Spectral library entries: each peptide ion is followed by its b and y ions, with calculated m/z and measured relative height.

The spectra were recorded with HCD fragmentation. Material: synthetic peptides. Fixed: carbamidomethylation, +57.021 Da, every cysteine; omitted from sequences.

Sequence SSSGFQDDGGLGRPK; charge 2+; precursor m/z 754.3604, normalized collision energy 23
244.166 | 19 (y2) / 319.125 | 8 (b4) /
457.288 | 34 (y4) / 466.193 | 11 (b5) /
521.767 | 19 (y10(2+)) / 594.252 | 13 (b6) /
595.302 | 32 (y11(2+)) / 623.812 | 38 (y12(2+)) /
667.328 | 100 (y13(2+)) / 684.415 | 90 (y7) /
709.279 | 56 (b7) / 799.442 | 85 (y8) /
824.306 | 48 (b8) / 914.469 | 80 (y9) /
1042.528 | 60 (y10) / 1264.555 | 16 (b13)

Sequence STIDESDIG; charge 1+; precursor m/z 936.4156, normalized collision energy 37
189.087 | 100 (b2) / 189.123 | 11 (y2) /
302.171 | 11 (b3) / 417.198 | 60 (b4) /
546.241 | 8 (b5) / 633.273 | 1 (b6) /
748.300 | 2 (b7)

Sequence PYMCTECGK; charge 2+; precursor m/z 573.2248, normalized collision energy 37
147.113 | 21 (y1) / 204.134 | 28 (y2) /
261.123 | 70 (b2) / 364.165 | 100 (y3) /
392.164 | 7 (b3) / 493.208 | 25 (y4) /
594.255 | 39 (y5) / 754.286 | 62 (y6) /
885.326 | 67 (y7) / 1048.390 | 35 (y8)

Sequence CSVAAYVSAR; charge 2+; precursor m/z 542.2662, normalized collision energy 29
175.119 | 5 (y1) / 246.156 | 2 (y2) /
248.070 | 29 (b2) / 333.188 | 12 (y3) /
347.138 | 29 (b3) / 418.175 | 7 (b4) /
418.735 | 1 (y8(2+)) / 432.257 | 14 (y4) /
489.213 | 1 (b5) / 595.320 | 34 (y5) /
666.357 | 54 (y6) / 737.394 | 100 (y7) /
836.462 | 50 (y8) / 923.495 | 14 (y9)

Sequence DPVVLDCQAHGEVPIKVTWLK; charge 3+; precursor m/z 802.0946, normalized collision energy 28
147.113 | 18 (y1) / 213.087 | 30 (b2) /
260.197 | 13 (y2) / 312.155 | 96 (b3) /
411.224 | 38 (b4) / 446.276 | 12 (y3) /
492.816 | 11 (y8(2+)) / 524.308 | 12 (b5) /
547.324 | 19 (y4) / 883.475 | 25 (y15(2+)) /
940.988 | 48 (y16(2+)) / 984.624 | 19 (y8) /
997.530 | 100 (y17(2+)) / 1047.064 | 87 (y18(2+)) /
1096.598 | 22 (y19(2+)) / 1269.757 | 22 (y11) /
1406.815 | 11 (y12)

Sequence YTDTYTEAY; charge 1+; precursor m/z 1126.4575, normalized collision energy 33
182.081 | 15 (y1) / 253.118 | 18 (y2) /
265.118 | 100 (b2) / 380.145 | 48 (b3) /
382.161 | 3 (y3) / 481.193 | 71 (b4) /
483.209 | 6 (y4) / 644.256 | 11 (b5) /
646.272 | 2 (y5) / 745.304 | 7 (b6) /
874.346 | 5 (b7) / 945.384 | 4 (b8)

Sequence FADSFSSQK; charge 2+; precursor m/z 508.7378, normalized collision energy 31
147.113 | 6 (y1) / 219.113 | 43 (b2) /
275.171 | 6 (y2) / 334.140 | 13 (b3) /
342.172 | 1 (y6(2+)) / 362.203 | 10 (y3) /
421.172 | 3 (b4) / 435.204 | 1 (y8(2+)) /
449.235 | 16 (y4) / 596.304 | 15 (y5) /
683.336 | 28 (y6) / 798.363 | 100 (y7) /
869.400 | 45 (y8)

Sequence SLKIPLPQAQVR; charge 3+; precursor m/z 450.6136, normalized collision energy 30
175.119 | 12 (y1) / 201.123 | 14 (b2) /
270.181 | 14 (b5(2+)) / 329.218 | 8 (b3) /
349.701 | 100 (y6(2+)) / 402.246 | 9 (y3) /
442.302 | 44 (b4) / 454.769 | 3 (y8(2+)) /
473.283 | 53 (y4) / 539.355 | 46 (b5) /
575.359 | 4 (y10(2+)) / 601.342 | 36 (y5) /
652.439 | 40 (b6) / 698.394 | 84 (y6) /
908.531 | 5 (y8)

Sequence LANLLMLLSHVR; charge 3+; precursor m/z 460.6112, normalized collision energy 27
175.119 | 11 (y1) / 185.128 | 65 (b2) /
299.171 | 41 (b3) / 362.727 | 30 (y6(2+)) /
411.246 | 27 (y3) / 412.255 | 9 (b4) /
428.247 | 28 (y7(2+)) / 484.789 | 47 (y8(2+)) /
498.278 | 62 (y4) / 541.331 | 23 (y9(2+)) /
598.353 | 65 (y10(2+)) / 611.362 | 80 (y5) /
633.871 | 76 (y11(2+)) / 724.446 | 59 (y6) /
855.487 | 100 (y7) / 968.571 | 50 (y8) /
969.580 | 9 (b9)

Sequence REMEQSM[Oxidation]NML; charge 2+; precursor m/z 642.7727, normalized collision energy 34
132.102 | 10 (y1) / 263.142 | 16 (y2) /
337.650 | 9 (b5(2+)) / 417.191 | 20 (b3) /
511.705 | 15 (b8(2+)) / 546.234 | 50 (b4) /
577.225 | 17 (b9(2+)) / 674.293 | 100 (b5) /
761.325 | 64 (b6) / 908.360 | 55 (b7) /
1022.403 | 82 (b8) / 1153.443 | 10 (b9)

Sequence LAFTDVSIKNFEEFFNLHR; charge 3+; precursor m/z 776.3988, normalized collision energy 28
175.119 | 24 (y1) / 185.128 | 87 (b2) /
270.156 | 2 (y4(2+)) / 312.178 | 22 (y2) /
332.197 | 26 (b3) / 343.690 | 7 (y5(2+)) /
417.224 | 15 (y6(2+)) / 425.262 | 13 (y3) /
433.245 | 14 (b4) / 481.746 | 7 (y7(2+)) /
539.305 | 31 (y4) / 545.301 | 2 (b10(2+)) /
546.267 | 6 (y8(2+)) / 548.271 | 14 (b5) /
618.835 | 2 (b11(2+)) / 619.801 | 4 (y9(2+)) /
647.340 | 9 (b6) / 676.823 | 6 (y10(2+)) /
683.356 | 4 (b12(2+)) / 686.373 | 39 (y5) /
734.372 | 5 (b7) / 740.870 | 32 (y11(2+)) /
747.877 | 6 (b13(2+)) / 797.412 | 16 (y12(2+)) /
821.412 | 2 (b14(2+)) / 833.442 | 33 (y6) /
840.928 | 68 (y13(2+)) / 847.456 | 2 (b8) /
890.462 | 47 (y14(2+)) / 947.976 | 68 (y15(2+)) /
951.967 | 1 (b16(2+)) / 962.484 | 28 (y7) /
975.551 | 1 (b9) / 998.500 | 100 (y16(2+)) /
1008.509 | 1 (b17(2+)) / 1072.034 | 94 (y17(2+)) /
1077.039 | 3 (b18(2+)) / 1089.594 | 4 (b10) /
1091.527 | 15 (y8) / 1107.553 | 32 (y18(2+)) /
1236.662 | 2 (b11) / 1238.595 | 6 (y9) /
1352.638 | 12 (y10) / 1365.705 | 2 (b12) /
1480.733 | 5 (y11)

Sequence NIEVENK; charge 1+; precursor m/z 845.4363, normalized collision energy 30
228.134 | 30 (b2) / 261.156 | 75 (y2) /
357.177 | 100 (b3) / 390.198 | 88 (y3) /
456.245 | 38 (b4) / 489.267 | 79 (y4) /
585.288 | 38 (b5) / 618.309 | 26 (y5)

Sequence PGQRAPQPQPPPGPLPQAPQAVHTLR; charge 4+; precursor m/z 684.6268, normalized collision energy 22
155.081 | 1 (b2) / 175.119 | 1 (y1) /
263.658 | 1 (y4(2+)) / 283.140 | 1 (b3) /
313.193 | 1 (y5(2+)) / 368.198 | 5 (b7(2+)) /
389.251 | 1 (y3) / 416.725 | 3 (b8(2+)) /
461.267 | 9 (y8(2+)) / 480.754 | 62 (b9(2+)) /
496.785 | 2 (y9(2+)) / 510.278 | 1 (b5) /
526.310 | 1 (y4) / 527.967 | 1 (y15(3+)) /
529.281 | 13 (b10(2+)) / 560.318 | 3 (y16(3+)) /
577.807 | 3 (b11(2+)) / 592.669 | 100 (y17(3+)) /
609.341 | 7 (y11(2+)) / 625.378 | 1 (y5) /
654.844 | 3 (b13(2+)) / 667.706 | 11 (y19(3+)) /
696.415 | 1 (y6) / 714.410 | 1 (y13(2+)) /
735.390 | 13 (b7) / 742.743 | 1 (y21(3+)) /
742.920 | 1 (y14(2+)) / 759.912 | 10 (b15(2+)) /
791.447 | 7 (y15(2+)) / 839.973 | 17 (y16(2+)) /
872.468 | 1 (b17(2+)) / 880.149 | 1 (y25(3+)) /
888.499 | 50 (y17(2+)) / 907.987 | 3 (b18(2+)) /
921.526 | 6 (y8) / 960.501 | 30 (b9) /
992.564 | 1 (y9) / 1001.055 | 2 (y19(2+)) /
1217.675 | 1 (y11)